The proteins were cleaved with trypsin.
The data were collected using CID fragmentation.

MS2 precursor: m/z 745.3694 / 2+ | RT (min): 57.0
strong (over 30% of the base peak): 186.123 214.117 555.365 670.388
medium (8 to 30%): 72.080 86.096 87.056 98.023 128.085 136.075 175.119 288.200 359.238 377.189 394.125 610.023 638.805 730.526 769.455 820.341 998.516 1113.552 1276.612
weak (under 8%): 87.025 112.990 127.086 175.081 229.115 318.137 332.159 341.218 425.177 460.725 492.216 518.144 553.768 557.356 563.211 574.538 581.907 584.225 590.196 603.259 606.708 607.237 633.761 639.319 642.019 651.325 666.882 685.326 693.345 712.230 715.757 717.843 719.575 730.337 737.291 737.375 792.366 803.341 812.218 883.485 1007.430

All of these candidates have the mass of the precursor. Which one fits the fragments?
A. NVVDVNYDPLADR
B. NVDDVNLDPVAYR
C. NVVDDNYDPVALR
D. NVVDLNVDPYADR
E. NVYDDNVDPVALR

The answer is NVYDDNVDPVALR, option E.

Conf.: 99%
Assignments:
72.080  imm(V)
86.096  imm(L/I)
87.056  a1
136.075  imm(Y)
175.119  y1
186.123  a2
214.117  b2
288.200  y2
359.238  y3
377.189  b3
394.125  internal-YDD
492.216  b4
555.365  y5
607.237  b5
638.805  y11++
670.388  y6
769.455  y7
820.341  b7
883.485  y8
998.516  y9
1113.552  y10
1276.612  y11